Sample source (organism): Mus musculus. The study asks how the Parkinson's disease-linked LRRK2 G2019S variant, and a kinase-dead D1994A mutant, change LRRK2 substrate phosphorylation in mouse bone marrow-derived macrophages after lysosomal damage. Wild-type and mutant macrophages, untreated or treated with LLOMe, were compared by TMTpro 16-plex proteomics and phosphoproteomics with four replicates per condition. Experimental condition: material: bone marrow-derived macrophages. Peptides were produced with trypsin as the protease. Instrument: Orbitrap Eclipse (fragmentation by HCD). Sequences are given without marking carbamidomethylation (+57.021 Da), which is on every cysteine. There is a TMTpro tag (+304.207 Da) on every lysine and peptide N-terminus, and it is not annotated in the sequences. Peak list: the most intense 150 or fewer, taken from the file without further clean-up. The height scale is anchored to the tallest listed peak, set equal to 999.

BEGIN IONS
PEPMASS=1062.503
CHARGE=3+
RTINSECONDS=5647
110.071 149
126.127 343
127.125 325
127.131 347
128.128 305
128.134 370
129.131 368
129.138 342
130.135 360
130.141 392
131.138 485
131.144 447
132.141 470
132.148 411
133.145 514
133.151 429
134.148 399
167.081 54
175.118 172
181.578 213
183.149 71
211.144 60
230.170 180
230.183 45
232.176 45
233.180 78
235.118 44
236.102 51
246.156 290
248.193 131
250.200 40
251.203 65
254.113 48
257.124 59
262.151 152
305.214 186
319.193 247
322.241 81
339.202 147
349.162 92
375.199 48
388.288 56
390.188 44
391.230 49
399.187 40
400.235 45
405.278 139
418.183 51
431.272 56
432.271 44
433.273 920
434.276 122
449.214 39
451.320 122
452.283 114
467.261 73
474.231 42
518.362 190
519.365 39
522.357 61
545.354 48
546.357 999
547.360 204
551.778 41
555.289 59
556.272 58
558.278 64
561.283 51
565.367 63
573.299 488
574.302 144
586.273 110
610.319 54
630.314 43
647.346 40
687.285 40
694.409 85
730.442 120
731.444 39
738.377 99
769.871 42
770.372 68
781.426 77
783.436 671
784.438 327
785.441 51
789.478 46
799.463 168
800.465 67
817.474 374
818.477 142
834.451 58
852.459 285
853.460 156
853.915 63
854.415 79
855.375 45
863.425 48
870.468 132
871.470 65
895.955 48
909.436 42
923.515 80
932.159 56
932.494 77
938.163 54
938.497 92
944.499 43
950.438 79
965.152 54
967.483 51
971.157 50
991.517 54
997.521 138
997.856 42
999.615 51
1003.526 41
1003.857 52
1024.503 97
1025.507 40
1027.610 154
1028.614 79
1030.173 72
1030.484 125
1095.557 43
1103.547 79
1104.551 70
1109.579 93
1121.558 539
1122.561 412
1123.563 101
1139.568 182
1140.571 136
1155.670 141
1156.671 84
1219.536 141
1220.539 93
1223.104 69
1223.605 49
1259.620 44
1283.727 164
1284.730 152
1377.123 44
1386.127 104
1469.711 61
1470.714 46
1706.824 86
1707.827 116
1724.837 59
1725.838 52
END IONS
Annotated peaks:
immonium H 110.071
reporter ion 126.127
reporter ion 127.125
reporter ion 127.131
reporter ion 128.128
reporter ion 128.134
reporter ion 129.131
reporter ion 129.138
reporter ion 130.135
reporter ion 130.141
reporter ion 131.138
reporter ion 131.144
reporter ion 132.141
reporter ion 132.148
reporter ion 133.145
reporter ion 133.151
reporter ion 134.148
y1 175.118
int. IP-CO 183.149
int. IP 211.144
int. HP 235.118
y2 246.156
int. QQ 257.124
tag ion 305.214
int. PLQ 339.202
int. PNH 349.162
y3 375.199
int. PTEA 399.187
a1 405.278
b1 433.273
b1 isotope 434.276
int. PLQQ 467.261
a2 518.362
a2 isotope 519.365
b2 546.357
b2 isotope 547.360
y5-H2O 555.289
y5-NH3 556.272
y11-H3PO4++ 561.283
y5 573.299
y5 isotope 574.302
int. PSSPLQ 610.319
b4 730.442
b4 isotope 731.444
y7 783.436
y7 isotope 784.438
y7 2nd isotope 785.441
a5 789.478
b5-H2O 799.463
b5-H2O isotope 800.465
b5 817.474
b5 isotope 818.477
y8-H3PO4 852.459
y8-H3PO4 isotope 853.460
y8 950.438
y9-H3PO4 967.483
a7 999.615
y10-H3PO4 1024.503
y10-H3PO4 isotope 1025.507
b7 1027.610
b7 isotope 1028.614
y11-H3PO4 1121.558
y11-H3PO4 isotope 1122.561
y11-H3PO4 2nd isotope 1123.563
b8 1155.670
b8 isotope 1156.671
y11 1219.536
y11 isotope 1220.539
b9 1283.727
b9 isotope 1284.730
y25++ 1377.123
y14-H3PO4 1469.711
y14-H3PO4 isotope 1470.714
First choice: QIPSSPLQQPAS(+79.97)PNHPGDS(+79.97)PLPTEAR
Posterior probability: 99%
Mods: phosphorylation on S12 and phosphorylation on S19 | Share of listed intensity explained: 74% | Bonds covered: 14 of 25 | Neutral mass: 3184.487 Da | Residues the ladder does not order: P3-S4, P6-L7, P10-H15, P16-D18, P20-L21, P22-T23